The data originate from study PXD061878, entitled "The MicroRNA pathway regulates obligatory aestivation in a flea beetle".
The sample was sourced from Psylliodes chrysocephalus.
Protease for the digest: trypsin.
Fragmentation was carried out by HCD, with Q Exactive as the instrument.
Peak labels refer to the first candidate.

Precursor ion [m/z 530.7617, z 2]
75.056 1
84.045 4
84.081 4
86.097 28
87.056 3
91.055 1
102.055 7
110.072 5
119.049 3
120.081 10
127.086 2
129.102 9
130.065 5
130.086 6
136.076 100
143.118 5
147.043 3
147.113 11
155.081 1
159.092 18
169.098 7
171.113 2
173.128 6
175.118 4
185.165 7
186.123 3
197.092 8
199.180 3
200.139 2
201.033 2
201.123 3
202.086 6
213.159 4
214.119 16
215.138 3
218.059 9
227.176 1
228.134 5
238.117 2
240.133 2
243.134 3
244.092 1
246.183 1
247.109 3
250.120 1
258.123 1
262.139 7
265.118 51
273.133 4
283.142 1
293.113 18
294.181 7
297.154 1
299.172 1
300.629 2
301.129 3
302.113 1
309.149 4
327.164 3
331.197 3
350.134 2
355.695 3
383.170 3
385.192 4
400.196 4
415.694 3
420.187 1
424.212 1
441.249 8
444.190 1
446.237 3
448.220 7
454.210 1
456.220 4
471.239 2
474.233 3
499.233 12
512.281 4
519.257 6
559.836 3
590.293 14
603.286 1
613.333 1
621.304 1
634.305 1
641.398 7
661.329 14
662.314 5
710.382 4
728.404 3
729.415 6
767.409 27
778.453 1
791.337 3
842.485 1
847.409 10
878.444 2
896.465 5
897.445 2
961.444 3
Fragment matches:
mz,ion
147.11,y1
262.14,y2
448.22,y3
519.26,y4
590.29,y5
661.33,y6
847.41,y7
424.21,y7++
961.44,y8
214.12,b2
400.20,b3
471.24,b4
129.10,y1-H2O
130.09,y1-NH3
415.69,y7-NH3++
197.09,b2-NH3
383.17,b3-NH3
454.21,b4-NH3
186.12,a2
444.19,internal AAWD
84.08,imm(K-NH3)
87.06,imm(N)
159.09,imm(W)
Best candidate: VNWAAAWDK
Confidence: highly likely, 90%
PTMs: none
Precursor mass error: -4.6 ppm
Intensity explained: 24%
Bonds covered: 8 of 8
Protein match: Coatomer subunit gamma (PSYICH_LOCUS15667, A0A9P0DBH8)
Location: 774-782
Protein's organism: Psylliodes chrysocephalus
Neutral mass: 1059.509 Da
Likely also present: RNNNYELVLNIHPGQIVK, 4+, precursor 531.04. Ions: y2 246.18, b3 385.19, b4 499.23, y6 641.40, y7 778.45, b6 791.34